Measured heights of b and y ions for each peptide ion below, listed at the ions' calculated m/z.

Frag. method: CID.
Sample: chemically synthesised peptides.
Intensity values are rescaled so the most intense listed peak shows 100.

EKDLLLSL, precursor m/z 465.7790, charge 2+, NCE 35
132.10  2% (y1+)
219.13  100% (y2+)
258.14  1% (b2+)
300.17  1% (b5++)
332.22  47% (y3+)
373.17  2% (b3+)
400.23  26% (b7++)
401.26  4% (y7++)
445.30  20% (y4+)
486.26  6% (b4+)
558.39  2% (y5+)
599.34  8% (b5+)
673.41  5% (y6+)
712.42  28% (b6+)
799.46  16% (b7+)
801.51  1% (y7+)

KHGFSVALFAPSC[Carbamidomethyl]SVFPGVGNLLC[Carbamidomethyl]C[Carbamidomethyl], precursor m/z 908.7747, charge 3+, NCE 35
266.16  1% (b2+)
279.15  1% (b5++)
323.18  3% (b3+)
339.08  34% (y2+)
364.20  2% (b7++)
420.74  8% (b8++)
452.16  9% (y3+)
470.25  6% (b4+)
494.27  38% (b9++)
529.79  69% (b10++)
557.28  6% (b5+)
565.25  8% (y4+)
578.32  5% (b11++)
621.84  6% (b12++)
656.35  7% (b6+)
679.29  16% (y5+)
701.85  17% (b13++)
727.39  22% (b7+)
736.31  32% (y6+)
745.37  10% (b14++)
794.90  33% (b15++)
835.38  28% (y7+)
840.47  31% (b8+)
892.40  35% (y8+)
945.47  5% (b18++)
987.54  37% (b9+)
989.45  100% (y9+)
1023.52  10% (b20++)
1058.58  19% (b10+)
1137.08  61% (b22++)
1155.63  7% (b11+)
1235.59  8% (y11+)
1242.66  42% (b12+)
1298.61  4% (y24++)
1322.62  4% (y12+)
1402.69  9% (b13+)
1482.65  4% (y13+)
1489.73  2% (b14+)
1569.69  1% (y14+)
1588.79  3% (b15+)
1666.74  22% (y15+)
1735.86  1% (b16+)
1737.78  11% (y16+)
1997.93  1% (y18+)

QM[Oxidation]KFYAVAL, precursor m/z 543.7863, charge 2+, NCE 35
203.14  44% (y2+)
276.10  3% (b2+)
276.14  3% (b4++)
302.21  8% (y3+)
357.67  1% (b5++)
373.24  7% (y4+)
393.19  4% (b6++)
404.20  2% (b3+)
406.24  2% (y7++)
442.72  49% (b7++)
478.24  100% (b8++)
551.26  1% (b4+)
683.38  1% (y6+)
714.33  6% (b5+)
785.37  10% (b6+)
811.47  8% (y7+)
884.43  32% (b7+)
955.47  5% (b8+)
958.51  1% (y8+)

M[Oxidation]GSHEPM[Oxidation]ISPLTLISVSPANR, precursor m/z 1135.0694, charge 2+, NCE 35
360.20  2% (y3+)
429.16  3% (b4+)
457.25  9% (y4+)
529.30  1% (y10++)
544.28  42% (y5+)
558.20  44% (b5+)
606.77  2% (b11++)
634.37  5% (y12++)
643.35  5% (y6+)
657.30  7% (b12++)
730.38  56% (y7+)
734.43  1% (y14++)
802.29  3% (b7+)
807.95  1% (y15++)
843.47  20% (y8+)
856.47  12% (y16++)
863.43  2% (b16++)
915.37  13% (b8+)
921.00  8% (y17++)
955.47  7% (b18++)
956.55  12% (y9+)
989.52  15% (y18++)
990.99  7% (b19++)
1002.40  11% (b9+)
1033.04  6% (y19++)
1057.60  15% (y10+)
1061.55  4% (y20++)
1099.45  2% (b10+)
1267.74  42% (y12+)
1313.59  2% (b12+)
1354.77  35% (y13+)
1467.85  5% (y14+)
1539.75  26% (b14+)
1614.89  2% (y15+)
1711.94  100% (y16+)
1725.85  30% (b16+)
1812.89  5% (b17+)
1840.98  8% (y17+)

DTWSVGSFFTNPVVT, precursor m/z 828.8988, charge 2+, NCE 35
318.20  2% (y3+)
403.16  7% (b3+)
415.26  40% (y4+)
490.19  7% (b4+)
529.30  12% (y5+)
589.26  22% (b5+)
630.35  20% (y6+)
646.28  12% (b6+)
733.32  30% (b7+)
777.41  96% (y7+)
880.38  62% (b8+)
924.48  10% (y8+)
1011.51  11% (y9+)
1027.45  30% (b9+)
1068.54  72% (y10+)
1128.50  16% (b10+)
1167.60  11% (y11+)
1242.54  100% (b11+)
1254.64  8% (y12+)
1339.60  2% (b12+)
1438.66  37% (b13+)
1440.72  4% (y13+)
1537.73  2% (b14+)

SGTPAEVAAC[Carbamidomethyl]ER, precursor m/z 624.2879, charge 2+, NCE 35
175.12  1% (y1+)
246.11  3% (b3+)
304.16  2% (y2+)
343.16  1% (b4+)
353.17  1% (y6++)
414.20  2% (b5+)
453.21  1% (y8++)
464.19  9% (y3+)
501.74  100% (y9++)
535.23  18% (y4+)
543.24  33% (b6+)
552.26  12% (y10++)
580.77  1% (y11++)
606.27  34% (y5+)
642.31  4% (b7+)
705.33  14% (y6+)
713.35  7% (b8+)
784.38  4% (b9+)
834.38  9% (y7+)
905.41  3% (y8+)
944.41  2% (b10+)
1002.47  18% (y9+)
1073.46  2% (b11+)
1103.52  1% (y10+)
1160.54  1% (y11+)

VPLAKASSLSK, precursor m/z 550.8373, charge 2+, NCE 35
197.13  3% (b2+)
234.14  2% (y2+)
255.18  1% (b5++)
261.15  1% (y5++)
310.21  3% (b3+)
347.23  1% (y3+)
360.72  1% (y7++)
377.73  1% (b8++)
381.25  4% (b4+)
396.23  1% (y8++)
434.26  2% (y4+)
434.27  2% (b9++)
452.78  10% (y9++)
477.78  1% (b10++)
501.30  100% (y10++)
509.34  4% (b5+)
521.29  4% (y5+)
580.38  2% (b6+)
592.33  13% (y6+)
667.41  1% (b7+)
720.43  12% (y7+)
754.45  1% (b8+)
791.46  15% (y8+)
867.53  4% (b9+)
904.55  13% (y9+)
954.56  3% (b10+)
1001.60  2% (y10+)

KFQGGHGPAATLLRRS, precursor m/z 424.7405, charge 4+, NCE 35
140.09  1% (y3+++)
215.48  1% (y5+++)
219.12  1% (b6+++)
231.13  2% (b4++)
238.12  1% (b7+++)
249.16  1% (y6+++)
262.15  1% (y2+)
266.17  1% (y4++)
270.47  1% (b8+++)
272.84  1% (y7+++)
276.17  3% (b2+)
294.15  1% (b9+++)
296.52  1% (y8+++)
317.83  1% (b10+++)
322.71  1% (y5++)
328.17  7% (b6++)
328.87  14% (y9+++)
351.51  1% (b11+++)
356.68  7% (b7++)
389.21  1% (b12+++)
393.56  4% (y11+++)
404.23  1% (b3+)
405.21  1% (b8++)
408.76  3% (y7++)
412.57  3% (y12+++)
418.25  1% (y3+)
426.90  1% (b13+++)
431.58  6% (y13+++)
440.72  1% (b9++)
444.27  10% (y8++)
461.25  1% (b4+)
474.26  6% (y14+++)
476.24  1% (b10++)
478.94  1% (b14+++)
492.80  38% (y9++)
518.27  3% (b5+)
521.31  35% (y10++)
523.29  100% (y15+++)
526.77  5% (b11++)
531.34  1% (y4+)
583.31  1% (b12++)
589.84  3% (y11++)
618.35  2% (y12++)
644.42  1% (y5+)
646.86  12% (y13++)
655.33  2% (b6+)
710.89  1% (y14++)
712.35  1% (b7+)
717.90  1% (b14++)
745.47  1% (y6+)
784.43  1% (y15++)
809.41  1% (b8+)
816.51  1% (y7+)
880.44  1% (b9+)
887.54  1% (y8+)